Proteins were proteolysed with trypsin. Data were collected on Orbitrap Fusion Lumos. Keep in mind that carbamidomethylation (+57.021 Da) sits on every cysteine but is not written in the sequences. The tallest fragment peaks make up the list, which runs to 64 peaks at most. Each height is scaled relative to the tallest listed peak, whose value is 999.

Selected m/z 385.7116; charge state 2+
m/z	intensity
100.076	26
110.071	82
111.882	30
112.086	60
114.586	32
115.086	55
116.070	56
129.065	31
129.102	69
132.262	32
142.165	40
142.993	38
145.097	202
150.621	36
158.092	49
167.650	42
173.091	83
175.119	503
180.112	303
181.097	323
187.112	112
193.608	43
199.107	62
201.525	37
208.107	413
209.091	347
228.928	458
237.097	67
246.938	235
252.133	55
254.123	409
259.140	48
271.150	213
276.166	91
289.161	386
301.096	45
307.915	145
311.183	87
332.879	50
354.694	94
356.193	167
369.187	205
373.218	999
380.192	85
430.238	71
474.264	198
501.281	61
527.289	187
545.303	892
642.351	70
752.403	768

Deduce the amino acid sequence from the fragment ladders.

The precursor m/z of 385.7116 at charge 2+ translates to a neutral mass of 769.409 Da.

From the C-terminus, the y series, with water plus one proton (19.018) as its origin:
y1 175.119: +156.101 = R
y2 276.166: +101.047 = T
y3 373.218: +97.052 = P
y4 474.264: +101.046 = T
y5 545.303: +71.039 = A
y6 642.351: +97.048 = P
Intact peptide (MH+) less the final y ion: 128.06 = Q

QPATPTR matches; calculated mass 769.408 Da.

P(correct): 99%
Fragment annotation: 112.086 immonium R-17 | 145.097 int AT-28 | 158.092 y(1)-17 | 173.091 int AT | 175.119 y(1) | 181.097 int TP-18 | 199.107 int TP | 208.107 b(2)-18 | 209.091 b(2)-17 | 259.140 y(2)-17 | 276.166 y(2) | 356.193 y(3)-17 | 373.218 y(3) | 380.192 b(4)-18 | 474.264 y(4) | 527.289 y(5)-18 | 545.303 y(5) | 642.351 y(6)